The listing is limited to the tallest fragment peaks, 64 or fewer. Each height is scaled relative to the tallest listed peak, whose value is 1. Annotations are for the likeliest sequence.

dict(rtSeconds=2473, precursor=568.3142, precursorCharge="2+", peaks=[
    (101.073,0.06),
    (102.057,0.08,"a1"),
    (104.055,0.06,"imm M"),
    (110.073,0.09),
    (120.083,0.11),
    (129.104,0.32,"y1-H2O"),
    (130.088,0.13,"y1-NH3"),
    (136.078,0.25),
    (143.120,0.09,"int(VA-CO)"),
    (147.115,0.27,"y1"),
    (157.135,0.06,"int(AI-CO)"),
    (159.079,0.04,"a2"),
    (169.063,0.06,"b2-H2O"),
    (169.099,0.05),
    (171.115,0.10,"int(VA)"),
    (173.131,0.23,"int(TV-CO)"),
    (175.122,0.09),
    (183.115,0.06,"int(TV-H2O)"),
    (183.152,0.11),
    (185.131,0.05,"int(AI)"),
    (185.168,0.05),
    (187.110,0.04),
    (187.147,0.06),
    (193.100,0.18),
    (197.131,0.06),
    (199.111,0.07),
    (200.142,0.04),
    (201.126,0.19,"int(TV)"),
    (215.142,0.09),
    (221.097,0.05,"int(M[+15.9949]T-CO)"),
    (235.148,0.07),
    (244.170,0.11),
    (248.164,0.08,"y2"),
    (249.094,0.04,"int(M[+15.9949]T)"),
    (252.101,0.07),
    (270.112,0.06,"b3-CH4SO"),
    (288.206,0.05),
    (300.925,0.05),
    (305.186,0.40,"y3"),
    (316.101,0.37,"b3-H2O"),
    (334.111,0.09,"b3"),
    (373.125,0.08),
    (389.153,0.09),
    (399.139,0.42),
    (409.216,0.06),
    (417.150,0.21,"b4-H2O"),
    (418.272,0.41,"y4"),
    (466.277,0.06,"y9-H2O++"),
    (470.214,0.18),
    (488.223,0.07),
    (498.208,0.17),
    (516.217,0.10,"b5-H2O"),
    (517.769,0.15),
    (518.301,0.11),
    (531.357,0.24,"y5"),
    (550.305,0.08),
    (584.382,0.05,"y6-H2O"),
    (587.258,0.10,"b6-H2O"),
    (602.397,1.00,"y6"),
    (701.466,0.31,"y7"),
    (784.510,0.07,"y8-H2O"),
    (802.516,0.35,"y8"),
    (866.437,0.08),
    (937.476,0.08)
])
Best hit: EGM[+15.9949]TVAILGTK (confidence 0.99)
Chemical formula: C48H86N12O17S
Calculated mass: 1134.5955 Da
Backbone bonds with an ion: 8 of 10
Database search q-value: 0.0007
Observed mass: 1134.614 Da
Stretches of unproven order: E1-M3

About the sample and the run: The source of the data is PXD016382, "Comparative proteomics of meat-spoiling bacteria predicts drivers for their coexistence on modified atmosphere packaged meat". The sample: material: bacterial cells; medium: meat simulation medium; time: exponential growth phase. Proteolysis was carried out with trypsin. Run on Q Exactive HF-X, fragmented with HCD.